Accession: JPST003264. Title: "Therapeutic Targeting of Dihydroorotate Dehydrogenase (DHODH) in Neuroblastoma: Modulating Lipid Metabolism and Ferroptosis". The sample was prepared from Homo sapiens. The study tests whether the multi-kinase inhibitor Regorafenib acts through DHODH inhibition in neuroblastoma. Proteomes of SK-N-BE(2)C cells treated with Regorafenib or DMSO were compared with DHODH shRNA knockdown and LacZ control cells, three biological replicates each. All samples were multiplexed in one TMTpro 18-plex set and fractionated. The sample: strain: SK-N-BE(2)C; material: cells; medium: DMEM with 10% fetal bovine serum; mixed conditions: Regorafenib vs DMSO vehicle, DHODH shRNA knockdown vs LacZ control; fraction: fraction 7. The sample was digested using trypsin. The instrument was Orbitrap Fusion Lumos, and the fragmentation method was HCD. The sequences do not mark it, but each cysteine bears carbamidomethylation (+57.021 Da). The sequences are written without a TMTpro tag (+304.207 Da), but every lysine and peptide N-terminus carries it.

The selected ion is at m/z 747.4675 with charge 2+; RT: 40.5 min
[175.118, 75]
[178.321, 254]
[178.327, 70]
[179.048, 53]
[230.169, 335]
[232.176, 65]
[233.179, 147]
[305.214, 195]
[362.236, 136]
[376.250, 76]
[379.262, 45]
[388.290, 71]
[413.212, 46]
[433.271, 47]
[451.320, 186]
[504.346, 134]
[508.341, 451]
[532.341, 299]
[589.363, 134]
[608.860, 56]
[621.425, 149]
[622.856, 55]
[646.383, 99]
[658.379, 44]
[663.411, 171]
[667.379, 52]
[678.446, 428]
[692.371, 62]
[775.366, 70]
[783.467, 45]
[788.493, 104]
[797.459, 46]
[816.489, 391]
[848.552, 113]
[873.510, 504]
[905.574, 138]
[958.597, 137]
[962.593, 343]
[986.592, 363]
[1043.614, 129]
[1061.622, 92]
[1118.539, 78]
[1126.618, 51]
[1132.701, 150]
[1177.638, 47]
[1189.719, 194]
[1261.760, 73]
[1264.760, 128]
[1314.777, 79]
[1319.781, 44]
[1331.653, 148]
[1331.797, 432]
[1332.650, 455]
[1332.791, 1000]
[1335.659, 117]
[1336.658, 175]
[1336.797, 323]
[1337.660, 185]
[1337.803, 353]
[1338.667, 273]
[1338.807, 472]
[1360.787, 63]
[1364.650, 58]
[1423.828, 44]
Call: IGGGGVQLGK
Certainty: likely
Other candidates: GIGGGVQLGK [long shot]
The peaks leave doubt about the order of one residue pair.
Fragment assignments for the leading candidate: cleaved tag 305.21 | y1 451.32 | a3 504.35 | y2 508.34 | b3 532.34 | b4 589.36 | y3 621.43 | b5 646.38 | y5 848.55 | b7 873.51 | y6 905.57 | a8 958.60 | y7 962.59 | b8 986.59 | b9 1043.61